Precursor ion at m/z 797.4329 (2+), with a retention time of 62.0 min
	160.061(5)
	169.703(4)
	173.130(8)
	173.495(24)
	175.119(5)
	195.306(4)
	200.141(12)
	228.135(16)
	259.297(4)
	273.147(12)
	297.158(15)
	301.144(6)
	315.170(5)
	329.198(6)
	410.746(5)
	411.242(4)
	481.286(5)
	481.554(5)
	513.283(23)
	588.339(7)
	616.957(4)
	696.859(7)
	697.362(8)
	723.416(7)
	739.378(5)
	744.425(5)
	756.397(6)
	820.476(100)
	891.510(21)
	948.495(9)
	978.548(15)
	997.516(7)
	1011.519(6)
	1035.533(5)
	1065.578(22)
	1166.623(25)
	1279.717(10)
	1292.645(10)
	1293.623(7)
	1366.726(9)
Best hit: NLSLTSSAPPLPSPGR
Confidence: 0.99
Modified residues: none
Formula: C69H116N20O23
Mass error: -0.6 ppm
Explained intensity: 65%
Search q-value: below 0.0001
Protein: WAS/WASL-interacting protein family member 1 (Wipf1, Q8K1I7)
Protein positions: 328-343
Neutral mass: 1592.851 Da
Order not fixed by the main ion series: N1-L2, P10-L11, P12-S13, P14-G15
Interpreted peaks: y1 = 175.119, a2 = 200.141, b2 = 228.135, b3-H2O = 297.158, b3 = 315.170, y3 = 329.198, y8 2+ = 410.746, y5 = 513.283, y7 = 723.416, b8-H2O = 756.397, y8 = 820.476, y9 = 891.510, y10 = 978.548, y11 = 1065.578, y12 = 1166.623, y13 = 1279.717, y14 = 1366.726

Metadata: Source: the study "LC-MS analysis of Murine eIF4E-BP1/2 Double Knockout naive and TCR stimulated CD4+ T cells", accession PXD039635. The sample analysed here came from Mus musculus. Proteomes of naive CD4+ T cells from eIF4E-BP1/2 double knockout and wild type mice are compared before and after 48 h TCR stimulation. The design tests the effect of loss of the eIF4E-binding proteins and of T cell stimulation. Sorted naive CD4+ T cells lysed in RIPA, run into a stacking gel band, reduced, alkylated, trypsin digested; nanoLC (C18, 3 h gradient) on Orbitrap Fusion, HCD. Sample details: material: CD4+ T cells. The digestion used trypsin. The instrument used was Orbitrap Fusion.